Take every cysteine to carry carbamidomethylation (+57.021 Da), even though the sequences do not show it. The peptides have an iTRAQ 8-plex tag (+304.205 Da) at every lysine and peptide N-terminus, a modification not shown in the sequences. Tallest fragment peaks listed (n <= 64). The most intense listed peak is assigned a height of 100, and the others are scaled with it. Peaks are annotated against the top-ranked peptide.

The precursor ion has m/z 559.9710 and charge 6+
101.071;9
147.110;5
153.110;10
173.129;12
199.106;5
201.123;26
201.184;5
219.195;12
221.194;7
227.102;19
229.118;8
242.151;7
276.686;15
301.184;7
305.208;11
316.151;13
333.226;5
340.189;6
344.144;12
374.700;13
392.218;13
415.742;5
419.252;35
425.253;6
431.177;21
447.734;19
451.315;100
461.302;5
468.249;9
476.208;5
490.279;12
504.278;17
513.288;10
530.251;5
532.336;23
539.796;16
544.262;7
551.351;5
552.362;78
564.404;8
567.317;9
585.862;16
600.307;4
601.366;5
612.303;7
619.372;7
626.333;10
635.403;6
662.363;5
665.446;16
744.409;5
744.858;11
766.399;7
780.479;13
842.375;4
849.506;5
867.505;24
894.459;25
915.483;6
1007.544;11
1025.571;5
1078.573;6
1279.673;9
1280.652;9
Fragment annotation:
101.071  Q immonium
173.129  int IS-CO
199.106  int PE-CO
201.123  int IS
227.102  int PE
229.118  int LD
276.686  y2++
305.208  cleaved tag
316.151  int SLD
333.226  y3++
344.144  int LDD
419.252  b1
425.253  y5-H2O++
431.177  int SLDD
451.315  y1
532.336  b2
539.796  y7-NH3++
552.362  y2
619.372  b3
662.363  y9++
665.446  y3
766.399  b4
780.479  y4
867.505  y5
894.459  b5
1007.544  b6
1078.573  b7
Peptide matches:
#1 NISM[Oxidation]QIASNPEIQVVSLDDISDLTK, probability 99%
PTMs: oxidation on M4
Mass error: -0.8 ppm
Share of listed intensity explained: 63%
Bond coverage: 13 of 24
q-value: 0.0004
From protein: Elongation factor Ts, chloroplastic (tsf, Q9TK50)
Location: 98-122

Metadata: Taxonomy: Phaeodactylum tricornutum. The protein sample was treated with trypsin for digestion. The instrument in this experiment was LTQ Orbitrap Velos.